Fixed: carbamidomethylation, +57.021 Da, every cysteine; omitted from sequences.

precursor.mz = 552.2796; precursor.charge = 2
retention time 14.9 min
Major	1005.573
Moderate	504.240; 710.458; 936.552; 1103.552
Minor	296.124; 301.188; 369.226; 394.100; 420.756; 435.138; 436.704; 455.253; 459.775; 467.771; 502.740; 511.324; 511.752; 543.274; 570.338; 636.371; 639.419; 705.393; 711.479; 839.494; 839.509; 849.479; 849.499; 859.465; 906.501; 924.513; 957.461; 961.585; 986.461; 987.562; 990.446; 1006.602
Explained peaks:
301.188  y3
511.324  y5
639.419  y6
710.458  y7
839.494  y8
936.552  y9
394.100  b3
459.775  y9-H2O++
296.124  b3-H3PO4
705.393  b7-H3PO4
859.465  b9-H3PO4
543.274  precursor-H2O++
1103.552  precursor
636.371  internal PEAKPL
Call: S[+79.9663]PEAKPLPGK
P(correct): 0.99
Also possible: none found
Formula: C46H79N12O17P
Monoisotopic mass: 1102.5424 Da
Precursor error: +2.1 ppm
Bond coverage: 6 of 9
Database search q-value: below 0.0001
Species: Homo sapiens
Precursor neutral mass: 1102.545 Da
Order not fixed by the main ion series: P6-L7, P8-K10

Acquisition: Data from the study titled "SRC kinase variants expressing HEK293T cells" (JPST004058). The analysed material came from Homo sapiens. Recorded for this sample: strain: HEK293T; material: cell lysate; extract: TiO2 phosphopeptide enrichment; genotype: GFP only (control). Protease: trypsin.